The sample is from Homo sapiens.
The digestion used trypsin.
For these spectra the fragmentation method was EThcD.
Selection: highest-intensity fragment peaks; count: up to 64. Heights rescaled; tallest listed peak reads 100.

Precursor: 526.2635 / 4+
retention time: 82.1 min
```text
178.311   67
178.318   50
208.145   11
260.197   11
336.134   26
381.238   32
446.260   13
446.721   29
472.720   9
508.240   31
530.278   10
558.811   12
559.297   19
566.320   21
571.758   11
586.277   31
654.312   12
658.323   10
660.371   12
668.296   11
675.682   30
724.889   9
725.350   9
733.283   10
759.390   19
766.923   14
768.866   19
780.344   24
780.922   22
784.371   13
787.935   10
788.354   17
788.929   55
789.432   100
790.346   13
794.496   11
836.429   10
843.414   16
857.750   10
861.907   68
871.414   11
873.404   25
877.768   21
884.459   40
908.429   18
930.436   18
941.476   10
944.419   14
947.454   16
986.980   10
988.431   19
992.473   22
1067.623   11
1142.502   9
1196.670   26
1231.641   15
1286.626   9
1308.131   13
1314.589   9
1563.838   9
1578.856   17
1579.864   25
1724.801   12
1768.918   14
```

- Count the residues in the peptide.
  18 amino acid residues.

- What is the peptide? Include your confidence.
  M[+15.9949]GNLHTWDGPLPPSWHIK - 0.99

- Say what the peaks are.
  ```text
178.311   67 [?]
178.318   50 [?]
208.145   11 [?]
260.197   11 [y2]
336.134   26 [c3]
381.238   32 [z3]
446.260   13 [?]
446.721   29 [?]
472.720   9 [?]
508.240   31 [?]
530.278   10 [?]
558.811   12 [?]
559.297   19 [?]
566.320   21 [y10++]
571.758   11 [c10++]
586.277   31 [c5]
654.312   12 [?]
658.323   10 [c17+++]
660.371   12 [?]
668.296   11 [?]
675.682   30 [?]
724.889   9 [?]
725.350   9 [c13++]
733.283   10 [?]
759.390   19 [z13++]
766.923   14 [?]
768.866   19 [c14++]
780.344   24 [?]
780.922   22 [?]
784.371   13 [?]
787.935   10 [?]
788.354   17 [?]
788.929   55 [?]
789.432   100 [?]
790.346   13 [?]
794.496   11 [?]
836.429   10 [?]
843.414   16 [?]
857.750   10 [?]
861.907   68 [c15++]
871.414   11 [?]
873.404   25 [c7]
877.768   21 [?]
884.459   40 [z15++]
908.429   18 [?]
930.436   18 [c16++]
941.476   10 [z16++]
944.419   14 [?]
947.454   16 [?]
986.980   10 [c17++]
988.431   19 [c8]
992.473   22 [?]
1067.623   11 [?]
1142.502   9 [c10]
1196.670   26 [?]
1231.641   15 [z11+H]
1286.626   9 [?]
1308.131   13 [?]
1314.589   9 [?]
1563.838   9 [?]
1578.856   17 [?]
1579.864   25 [?]
1724.801   12 [?]
1768.918   14 [z15+H]
```

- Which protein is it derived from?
  Alpha-N-acetylglucosaminidase (NAGLU, P54802), residues 204 to 221.

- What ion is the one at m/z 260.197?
  The ion at m/z 260.197 is y2, corresponding to the last 2 residues (IK), charge 1+.

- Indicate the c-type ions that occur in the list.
  c3, c5, c7, c8, c10, c13, c14, c15, c16 and c17.

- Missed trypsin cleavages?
  There are none.